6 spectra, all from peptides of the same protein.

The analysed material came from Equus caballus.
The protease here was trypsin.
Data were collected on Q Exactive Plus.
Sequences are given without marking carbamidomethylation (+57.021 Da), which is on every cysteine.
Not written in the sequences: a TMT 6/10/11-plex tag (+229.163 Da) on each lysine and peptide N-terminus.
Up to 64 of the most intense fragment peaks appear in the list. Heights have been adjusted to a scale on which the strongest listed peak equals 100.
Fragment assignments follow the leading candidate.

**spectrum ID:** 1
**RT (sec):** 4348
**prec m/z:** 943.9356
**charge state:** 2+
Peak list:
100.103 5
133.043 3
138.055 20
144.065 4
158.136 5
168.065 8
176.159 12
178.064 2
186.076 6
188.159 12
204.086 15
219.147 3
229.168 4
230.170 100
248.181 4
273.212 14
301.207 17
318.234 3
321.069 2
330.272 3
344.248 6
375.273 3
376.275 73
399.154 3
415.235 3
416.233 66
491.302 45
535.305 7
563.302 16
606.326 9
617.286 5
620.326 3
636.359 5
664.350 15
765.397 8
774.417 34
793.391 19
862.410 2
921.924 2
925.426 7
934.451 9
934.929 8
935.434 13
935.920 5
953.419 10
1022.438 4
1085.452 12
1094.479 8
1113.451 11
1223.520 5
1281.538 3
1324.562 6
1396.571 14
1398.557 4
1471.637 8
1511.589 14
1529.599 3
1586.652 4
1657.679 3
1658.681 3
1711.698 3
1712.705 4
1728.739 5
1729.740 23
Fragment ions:
376.275,y1+ +K
491.302,y2+ +D
606.326,y3+ +D
774.417,y5+ +PA
934.451,y6+ +C
1094.479,y7+ +C
1223.520,y8+ +E
1324.562,y9+ +T
1471.637,y10+ +F
1586.652,y11+ +D
301.207,b1+ +A
416.233,b2+ +D
563.302,b3+ +F
664.350,b4+ +T
793.391,b5+ +E
953.419,b6+ +C
1113.451,b7+ +C
1281.538,b9+ +PA
1396.571,b10+ +D
1511.589,b11+ +D
273.212,a1+
535.305,a3+
765.397,a5+
925.426,a6+
1085.452,a7+
934.929,precursor-H2O++
321.069,internal-CC
133.043,immonium C(cam)
230.170,intact tag
935.434,precursor-H2O++ iso1
Putative peptide: ADFTECCPADDK [99%]

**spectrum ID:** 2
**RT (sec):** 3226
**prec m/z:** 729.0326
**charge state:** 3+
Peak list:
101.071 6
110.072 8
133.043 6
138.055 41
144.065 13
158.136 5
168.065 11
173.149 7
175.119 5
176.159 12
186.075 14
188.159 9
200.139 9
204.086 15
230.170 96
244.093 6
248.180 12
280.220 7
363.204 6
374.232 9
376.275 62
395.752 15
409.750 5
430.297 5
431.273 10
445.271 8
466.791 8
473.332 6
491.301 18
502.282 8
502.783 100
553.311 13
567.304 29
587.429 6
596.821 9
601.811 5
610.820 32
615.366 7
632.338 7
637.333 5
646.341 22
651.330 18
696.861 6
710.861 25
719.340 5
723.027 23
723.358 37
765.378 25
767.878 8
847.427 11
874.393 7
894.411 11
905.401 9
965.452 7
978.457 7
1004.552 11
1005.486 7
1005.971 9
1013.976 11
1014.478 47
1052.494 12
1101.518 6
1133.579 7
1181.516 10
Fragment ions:
376.275,y1+ +K
491.301,y2+ +D
651.330,y3+ +C
765.378,y4+ +N
894.411,y5+ +E
965.452,y6+ +A
1052.494,y7+ +S
1181.516,y8+ +E
587.429,b1+ +K
374.232,b2++ +C
409.750,b3++ +A
445.271,b4++ +A
1004.552,b5+ +D
502.783,b5++
567.304,b6++ +E
610.820,b7++ +S
646.341,b8++ +A
710.861,b9++ +E
767.878,b10++ +N
905.401,b12++ +CD
601.811,b7-H2O++
637.333,b8-H2O++
723.027,precursor-H2O+++
723.358,precursor-NH3+++
244.093,internal-EN
133.043,immonium C(cam)
230.170,intact tag
Putative peptide: KCAADESAENCDK [99%]

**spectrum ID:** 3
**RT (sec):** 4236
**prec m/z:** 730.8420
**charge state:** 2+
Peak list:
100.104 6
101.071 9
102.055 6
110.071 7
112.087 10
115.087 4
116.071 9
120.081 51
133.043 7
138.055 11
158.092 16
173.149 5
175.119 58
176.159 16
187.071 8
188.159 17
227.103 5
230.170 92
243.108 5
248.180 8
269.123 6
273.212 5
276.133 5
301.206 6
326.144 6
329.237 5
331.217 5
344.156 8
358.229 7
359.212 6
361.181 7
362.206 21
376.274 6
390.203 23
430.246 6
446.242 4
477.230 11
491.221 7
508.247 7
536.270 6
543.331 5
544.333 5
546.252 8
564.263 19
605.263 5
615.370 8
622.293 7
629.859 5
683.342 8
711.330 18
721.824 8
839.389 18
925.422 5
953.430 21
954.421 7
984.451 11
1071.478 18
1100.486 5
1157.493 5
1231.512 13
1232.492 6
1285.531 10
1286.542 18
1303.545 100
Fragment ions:
175.119,y1+ +R
361.181,y3+ +GE
508.247,y4+ +F
622.293,y5+ +N
984.451,y8+ +SFQ
1071.478,y9+ +S
390.203,b1+ +C
477.230,b2+ +S
564.263,b3+ +S
711.330,b4+ +F
839.389,b5+ +Q
953.430,b6+ +N
1100.486,b7+ +F
158.092,y1-NH3+
344.156,y3-NH3+
491.221,y4-NH3+
605.263,y5-NH3+
546.252,b3-H2O+
362.206,a1+
536.270,a3+
721.824,precursor-H2O++
187.071,internal-GE
243.108,internal-QN
276.133,internal-FQ
101.071,immonium Q
102.055,immonium E
112.087,immonium R-NH3
120.081,immonium F
133.043,immonium C(cam)
230.170,intact tag
Putative peptide: CSSFQNFGER [99%]

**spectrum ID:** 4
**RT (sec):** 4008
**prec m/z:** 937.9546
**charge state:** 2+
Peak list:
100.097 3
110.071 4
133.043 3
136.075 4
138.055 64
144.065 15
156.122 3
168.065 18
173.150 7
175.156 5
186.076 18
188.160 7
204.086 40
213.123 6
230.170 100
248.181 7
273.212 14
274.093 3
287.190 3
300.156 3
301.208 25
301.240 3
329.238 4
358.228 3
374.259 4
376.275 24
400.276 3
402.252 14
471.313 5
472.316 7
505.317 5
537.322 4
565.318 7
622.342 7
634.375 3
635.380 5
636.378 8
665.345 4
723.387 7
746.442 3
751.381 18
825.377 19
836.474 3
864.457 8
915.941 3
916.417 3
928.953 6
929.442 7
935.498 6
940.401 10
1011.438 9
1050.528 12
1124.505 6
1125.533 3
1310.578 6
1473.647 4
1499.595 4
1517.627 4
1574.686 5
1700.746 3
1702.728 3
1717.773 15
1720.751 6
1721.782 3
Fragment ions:
376.275,y1+ +K
505.317,y2+ +E
665.345,y3+ +C
825.377,y4+ +C
940.401,y5+ +D
1011.438,y6+ +A
1124.505,y7+ +L
1310.578,y9+ +GE
1473.647,y10+ +Y
1574.686,y11+ +T
301.208,b1+ +A
402.252,b2+ +T
565.318,b3+ +Y
622.342,b4+ +G
751.381,b5+ +E
864.457,b6+ +L
935.498,b7+ +A
1050.528,b8+ +D
273.212,a1+
374.259,a2+
537.322,a3+
723.387,a5+
928.953,precursor-H2O++
929.442,precursor-NH3++
300.156,internal-GEL
133.043,immonium C(cam)
136.075,immonium Y
230.170,intact tag
Putative peptide: ATYGELADCCEK [99%]

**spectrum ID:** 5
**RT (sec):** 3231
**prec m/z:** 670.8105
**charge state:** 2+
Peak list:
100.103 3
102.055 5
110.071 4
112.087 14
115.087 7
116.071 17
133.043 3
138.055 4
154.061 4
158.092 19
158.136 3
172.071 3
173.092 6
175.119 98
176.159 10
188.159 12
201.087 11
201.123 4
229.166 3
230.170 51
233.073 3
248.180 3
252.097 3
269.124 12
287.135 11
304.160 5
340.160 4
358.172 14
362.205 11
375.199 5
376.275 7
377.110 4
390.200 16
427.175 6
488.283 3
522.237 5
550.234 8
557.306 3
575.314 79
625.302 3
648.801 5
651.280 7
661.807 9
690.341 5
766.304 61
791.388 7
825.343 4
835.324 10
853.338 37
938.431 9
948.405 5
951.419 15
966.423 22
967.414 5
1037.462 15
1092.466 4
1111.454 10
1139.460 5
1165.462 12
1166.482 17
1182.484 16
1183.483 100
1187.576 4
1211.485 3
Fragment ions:
175.119,y1+ +R
304.160,y2+ +E
375.199,y3+ +A
488.283,y4+ +L
575.314,y5+ +S
690.341,y6+ +D
791.388,y7+ +T
951.419,y8+ +C
390.200,b1+ +C
550.234,b2+ +C
651.280,b3+ +T
766.304,b4+ +D
853.338,b5+ +S
966.423,b6+ +L
1037.462,b7+ +A
158.092,y1-NH3+
287.135,y2-NH3+
358.172,y3-NH3+
557.306,y5-H2O+
835.324,b5-H2O+
948.405,b6-H2O+
362.205,a1+
522.237,a2+
825.343,a5+
938.431,a6+
661.807,precursor-H2O++
173.092,internal-AE-CO
201.087,internal-AE
201.123,internal-SL
377.110,internal-CTD
102.055,immonium E
112.087,immonium R-NH3
133.043,immonium C(cam)
230.170,intact tag
Putative peptide: CCTDSLAER [99%]

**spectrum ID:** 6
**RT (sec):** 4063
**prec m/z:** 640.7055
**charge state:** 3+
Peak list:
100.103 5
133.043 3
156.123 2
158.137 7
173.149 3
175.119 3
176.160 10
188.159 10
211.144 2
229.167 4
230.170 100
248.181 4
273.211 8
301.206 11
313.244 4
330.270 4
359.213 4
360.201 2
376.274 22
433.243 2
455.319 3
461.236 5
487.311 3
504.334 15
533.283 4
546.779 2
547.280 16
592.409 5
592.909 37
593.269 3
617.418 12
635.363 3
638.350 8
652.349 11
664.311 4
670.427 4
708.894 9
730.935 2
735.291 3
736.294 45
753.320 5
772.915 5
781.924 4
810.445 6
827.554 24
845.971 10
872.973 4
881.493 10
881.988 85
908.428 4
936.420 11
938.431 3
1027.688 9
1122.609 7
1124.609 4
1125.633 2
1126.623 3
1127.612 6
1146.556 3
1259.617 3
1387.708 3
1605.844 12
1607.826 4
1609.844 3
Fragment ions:
376.274,y1+ +K
504.334,y2+ +Q
617.418,y3+ +L
827.554,y5+ +PL
592.909,y6++ +K
810.445,y9++ +CCD
301.206,b1+ +A
461.236,b2+ +C
736.294,b4+ +CD
547.280,b5++ +K
652.349,b7++ +PL
708.894,b8++ +L
772.915,b9++ +Q
487.311,y2-NH3+
273.211,a1+
433.243,a2+
593.269,a3+
133.043,immonium C(cam)
230.170,intact tag
Putative peptide: ACCDKPLLQK [99%]

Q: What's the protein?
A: Albumin (ALB, P35747).

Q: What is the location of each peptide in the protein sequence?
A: KCAADESAENCDK (76-88), ATYGELADCCEK (106-117), ADFTECCPADDK (186-197), CSSFQNFGER (223-232), ACCDKPLLQK (300-309), CCTDSLAER (499-507).

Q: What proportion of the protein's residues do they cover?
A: Coverage 11% (66/607 residues).